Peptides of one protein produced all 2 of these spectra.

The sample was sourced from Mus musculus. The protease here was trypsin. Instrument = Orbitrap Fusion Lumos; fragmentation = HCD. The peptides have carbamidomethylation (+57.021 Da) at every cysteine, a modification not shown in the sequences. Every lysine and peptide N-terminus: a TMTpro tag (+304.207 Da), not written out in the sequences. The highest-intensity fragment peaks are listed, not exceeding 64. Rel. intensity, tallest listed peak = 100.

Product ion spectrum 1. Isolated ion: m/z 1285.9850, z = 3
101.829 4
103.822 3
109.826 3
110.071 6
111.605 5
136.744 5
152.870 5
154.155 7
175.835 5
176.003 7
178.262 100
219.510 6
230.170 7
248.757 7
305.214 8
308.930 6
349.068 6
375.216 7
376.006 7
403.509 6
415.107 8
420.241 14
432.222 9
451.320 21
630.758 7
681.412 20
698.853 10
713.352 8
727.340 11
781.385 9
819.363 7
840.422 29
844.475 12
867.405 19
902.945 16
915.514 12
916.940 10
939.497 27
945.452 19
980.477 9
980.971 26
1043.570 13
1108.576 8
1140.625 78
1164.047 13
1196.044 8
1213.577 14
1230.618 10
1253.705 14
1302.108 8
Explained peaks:
451.320 → y1
681.412 → y3
844.475 → y4
915.514 → y5
1043.570 → y7
1140.625 → y8
1253.705 → y9
420.241 → b1
727.340 → b3
840.422 → b4
939.497 → b5
1230.618 → b7
781.385 → b10 2+
867.405 → b12 2+
916.940 → b13 2+
945.452 → b14 2+
980.971 → b15 2+
1196.044 → b19 2+
110.071 → Imm-H
305.214 → tag ion
Candidate: DCFIVYQGHHGDVGAPM(+15.99)ADVILPGAAYTEK, probability 99%

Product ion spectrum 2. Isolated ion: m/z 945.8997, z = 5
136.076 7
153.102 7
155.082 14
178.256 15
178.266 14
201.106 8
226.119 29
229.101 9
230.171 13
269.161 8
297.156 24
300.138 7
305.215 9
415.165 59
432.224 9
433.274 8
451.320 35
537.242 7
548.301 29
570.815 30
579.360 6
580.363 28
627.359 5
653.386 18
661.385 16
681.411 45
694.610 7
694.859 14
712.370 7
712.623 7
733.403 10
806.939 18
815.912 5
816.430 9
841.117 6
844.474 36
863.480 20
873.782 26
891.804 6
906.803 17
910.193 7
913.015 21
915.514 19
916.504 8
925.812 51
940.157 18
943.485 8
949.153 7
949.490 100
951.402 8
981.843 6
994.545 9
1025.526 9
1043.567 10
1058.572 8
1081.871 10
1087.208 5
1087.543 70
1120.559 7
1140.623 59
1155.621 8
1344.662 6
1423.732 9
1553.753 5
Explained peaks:
451.320 → y1
580.363 → y2
681.411 → y3
844.474 → y4
915.514 → y5
1043.567 → y7
1140.623 → y8
570.815 → y8 2+
627.359 → y9 2+
433.274 → b1
548.301 → b2
661.385 → b3
653.386 → b6 2+
733.403 → b7 2+
806.939 → b8 2+
863.480 → b9 2+
913.015 → b10 2+
994.545 → b11 2+
1058.572 → b12 2+
1155.621 → b14 2+
816.430 → b15 3+
873.782 → b17 3+
906.803 → b18 3+
925.812 → b19 3+
1423.732 → b20 2+
949.490 → b20 3+
981.843 → b21 3+
1025.526 → b22 3+
1087.543 → b24 3+
1120.559 → b25 3+
155.082 → int(PG)
201.106 → int(PM-CO)
226.119 → int(GAP)
229.101 → int(PM)
297.156 → int(PGAA)
300.138 → int(APM)
415.165 → int(PMAD)
136.076 → Imm-Y
305.215 → tag ion
Candidate: QDLPKDCFIVYQGHHGDVGAPMADVILPGAAYTEK, probability 99%

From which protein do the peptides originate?
NADH-ubiquinone oxidoreductase 75 kDa subunit, mitochondrial (Ndufs1, Q91VD9).

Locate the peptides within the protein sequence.
QDLPKDCFIVYQGHHGDVGAPMADVILPGAAYTEK (558-592), DCFIVYQGHHGDVGAPMADVILPGAAYTEK (563-592).

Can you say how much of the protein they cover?
The covered part amounts to 35 of 727 residues (5%).